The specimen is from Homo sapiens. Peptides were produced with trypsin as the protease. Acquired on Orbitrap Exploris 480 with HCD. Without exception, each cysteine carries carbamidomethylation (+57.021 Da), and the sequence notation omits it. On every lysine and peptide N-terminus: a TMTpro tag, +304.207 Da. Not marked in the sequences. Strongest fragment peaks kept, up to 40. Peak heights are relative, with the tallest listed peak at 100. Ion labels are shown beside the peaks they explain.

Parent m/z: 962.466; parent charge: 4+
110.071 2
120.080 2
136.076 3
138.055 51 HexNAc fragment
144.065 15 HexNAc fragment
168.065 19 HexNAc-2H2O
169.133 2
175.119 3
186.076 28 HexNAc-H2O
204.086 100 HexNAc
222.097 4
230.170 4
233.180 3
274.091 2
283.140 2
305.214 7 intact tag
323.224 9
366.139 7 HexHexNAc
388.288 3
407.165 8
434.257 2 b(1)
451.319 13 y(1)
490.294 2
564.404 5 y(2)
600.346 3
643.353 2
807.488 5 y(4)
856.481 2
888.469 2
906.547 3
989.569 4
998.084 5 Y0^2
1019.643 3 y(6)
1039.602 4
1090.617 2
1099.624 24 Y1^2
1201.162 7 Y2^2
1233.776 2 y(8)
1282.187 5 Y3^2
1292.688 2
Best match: EVNDTLLVNELK, glycosylated (about 1851 Da of glycan, composition uncertain), taking the precursor as the M+1 isotope peak
How sure: highly likely, 90%
Other possibilities: none found
Observed mass: 3845.835 Da